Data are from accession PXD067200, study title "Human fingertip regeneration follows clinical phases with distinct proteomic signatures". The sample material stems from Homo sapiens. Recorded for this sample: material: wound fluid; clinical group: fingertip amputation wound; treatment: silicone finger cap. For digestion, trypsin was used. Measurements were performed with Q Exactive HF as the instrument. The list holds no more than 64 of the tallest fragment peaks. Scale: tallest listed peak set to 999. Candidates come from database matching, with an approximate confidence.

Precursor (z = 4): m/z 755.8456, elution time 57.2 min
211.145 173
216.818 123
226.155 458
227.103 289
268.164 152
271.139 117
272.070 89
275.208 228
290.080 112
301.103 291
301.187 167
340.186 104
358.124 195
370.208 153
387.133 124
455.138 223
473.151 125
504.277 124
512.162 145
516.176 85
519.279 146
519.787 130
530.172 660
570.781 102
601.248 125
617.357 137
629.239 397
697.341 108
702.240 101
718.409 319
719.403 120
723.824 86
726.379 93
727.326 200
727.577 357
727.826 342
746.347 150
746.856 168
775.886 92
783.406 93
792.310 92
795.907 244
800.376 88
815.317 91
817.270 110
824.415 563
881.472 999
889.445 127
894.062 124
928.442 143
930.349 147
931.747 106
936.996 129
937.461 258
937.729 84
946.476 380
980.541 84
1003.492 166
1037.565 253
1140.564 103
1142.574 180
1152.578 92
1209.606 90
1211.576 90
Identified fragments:
y(6): 726.379
y(7) +Y: 889.445
y(8) +G: 946.476
y(14)(2+): 795.907
b(2) +LP: 211.145
b(3) +E: 340.186
b(7): 815.317
b(8) +D: 930.349
Ranking:
1) LPEC(cam)EADDGC(cam)PK(cm)PPEIAHGYVEHSVR	very weak
Precursor neutral mass: 3019.353 Da